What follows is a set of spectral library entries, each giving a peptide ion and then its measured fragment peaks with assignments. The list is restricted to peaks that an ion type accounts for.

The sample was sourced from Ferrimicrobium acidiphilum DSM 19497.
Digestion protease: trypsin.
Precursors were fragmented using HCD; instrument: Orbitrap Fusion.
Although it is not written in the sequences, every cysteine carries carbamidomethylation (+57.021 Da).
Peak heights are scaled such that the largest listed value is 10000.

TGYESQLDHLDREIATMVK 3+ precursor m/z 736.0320
159.076 ... 679 (b2) | 322.140 ... 1399 (b3) | 656.858 ... 2311 (y11++) | 683.348 ... 3077 (y17+++) |
714.376 ... 2659 (y12++) | 730.029 ... 4139 (prec-H2O+++) | 770.916 ... 2915 (y13++) | 834.945 ... 3032 (y14++) |
878.462 ... 10000 (y15++) | 906.437 ... 1921 (b16-H2O++) | 915.448 ... 2144 (b16++) | 933.985 ... 3003 (y16-H2O++) |
942.984 ... 9413 (y16++) | 1024.518 ... 4166 (y17++) | 1030.510 ... 1484 (b18++) | 1053.033 ... 2625 (y18++)
Probability correct: 0.99

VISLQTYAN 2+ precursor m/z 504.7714
101.071 ... 260 (Imm-Q) | 133.061 ... 10000 (y1) | 136.075 ... 2932 (Imm-Y) | 173.128 ... 474 (internal IS-CO) |
185.165 ... 4729 (a2) | 187.071 ... 2297 (y2-NH3) | 201.123 ... 582 (internal IS) | 204.098 ... 4358 (y2) |
207.112 ... 335 (internal YA-CO) | 212.103 ... 374 (internal QT-H2O) | 213.160 ... 1810 (b2) | 230.113 ... 481 (internal QT) |
235.108 ... 576 (internal YA) | 237.123 ... 709 (internal TY-CO) | 265.119 ... 1144 (internal TY) | 282.181 ... 874 (b3-H2O) |
300.192 ... 847 (b3) | 329.183 ... 1036 (internal SLQ) | 336.156 ... 919 (internal TYA) | 367.162 ... 701 (y3) |
393.176 ... 293 (internal QTY) | 395.267 ... 809 (b4-H2O) | 430.230 ... 637 (internal SLQT) | 442.265 ... 553 (internal ISLQ) |
451.186 ... 279 (y4-NH3) | 464.213 ... 390 (internal QTYA) | 468.210 ... 757 (y4) | 541.337 ... 836 (b5) |
624.374 ... 1348 (b6-H2O) | 642.385 ... 1186 (b6) | 787.439 ... 620 (b7-H2O) | 805.439 ... 396 (b7) |
858.471 ... 391 (b8-H2O) | 859.464 ... 249 (b8-NH3)
Probability correct: 0.99

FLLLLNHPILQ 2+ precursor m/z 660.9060
120.080 ... 1692 (Imm-F) | 147.076 ... 3484 (y1) | 233.165 ... 5567 (a2) | 261.160 ... 6150 (b2) |
374.242 ... 4368 (b3) | 470.300 ... 2395 (y4) | 721.399 ... 2466 (y6) | 834.483 ... 6227 (y7) |
947.565 ... 6307 (y8) | 1060.651 ... 10000 (y9)
Probability correct: 0.99

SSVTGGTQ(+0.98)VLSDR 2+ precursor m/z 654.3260
377.179 ... 1313 (y3) | 490.261 ... 1615 (y4) | 718.378 ... 1384 (y6) | 876.446 ... 2783 (y8) |
933.466 ... 7329 (y9) | 1034.516 ... 10000 (y10)
Probability correct: 0.98

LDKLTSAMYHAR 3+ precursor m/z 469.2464
136.075 ... 3018 (Imm-Y) | 175.119 ... 1233 (y1) | 192.110 ... 1666 (y3++) | 201.123 ... 1649 (a2) |
229.118 ... 826 (b2) | 244.129 ... 1516 (internal DK) | 246.156 ... 3499 (y2) | 273.642 ... 2288 (y4++) |
339.163 ... 1205 (y5++) | 357.215 ... 1399 (b3) | 374.681 ... 1389 (y6++) | 383.216 ... 6919 (y3) |
393.209 ... 1881 (y10+++) | 393.546 ... 2522 (y10+++ 13C) | 418.200 ... 2198 (y7++) | 431.554 ... 1865 (y11+++) |
463.245 ... 1214 (prec-H2O+++) | 525.266 ... 4548 (y9++) | 546.280 ... 10000 (y4) | 589.313 ... 3992 (y10++) |
646.828 ... 3223 (y11++) | 647.332 ... 3342 (y11++ 13C) | 647.832 ... 3813 (y11++ 13C2) | 677.322 ... 5640 (y5) |
711.400 ... 1026 (b7-H2O) | 729.411 ... 2091 (b7) | 748.357 ... 3928 (y6) | 835.392 ... 5781 (y7) |
860.454 ... 929 (b8) | 936.438 ... 4841 (y8) | 1049.525 ... 2499 (y9)
Probability correct: 0.99